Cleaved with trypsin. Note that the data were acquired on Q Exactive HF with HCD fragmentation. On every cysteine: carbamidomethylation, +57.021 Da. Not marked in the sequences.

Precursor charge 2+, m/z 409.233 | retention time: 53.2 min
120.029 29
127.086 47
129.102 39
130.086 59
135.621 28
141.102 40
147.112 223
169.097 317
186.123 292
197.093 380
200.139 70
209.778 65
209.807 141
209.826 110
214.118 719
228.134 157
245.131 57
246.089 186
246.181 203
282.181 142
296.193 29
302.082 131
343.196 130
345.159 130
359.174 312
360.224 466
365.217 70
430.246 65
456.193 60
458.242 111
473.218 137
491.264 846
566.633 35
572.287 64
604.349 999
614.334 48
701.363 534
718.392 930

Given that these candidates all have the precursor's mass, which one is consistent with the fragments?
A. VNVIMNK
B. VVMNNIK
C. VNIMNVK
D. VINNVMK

Which one? C, VNIMNVK.

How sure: confident
Assignments:
  129.102 y1-H2O
  130.086 y1-NH3
  147.112 y1
  186.123 a2
  197.093 b2-NH3
  200.139 internal-NI-CO
  214.118 b2
  228.134 internal-NI
  245.131 internal-IM
  246.089 internal-MN
  246.181 y2
  343.196 y3-NH3
  345.159 internal-MNV
  359.174 internal-NIM
  360.224 y3
  430.246 a4
  458.242 b4
  473.218 internal-NIMN
  491.264 y4
  572.287 b5
  604.349 y5
  701.363 y6-NH3
  718.392 y6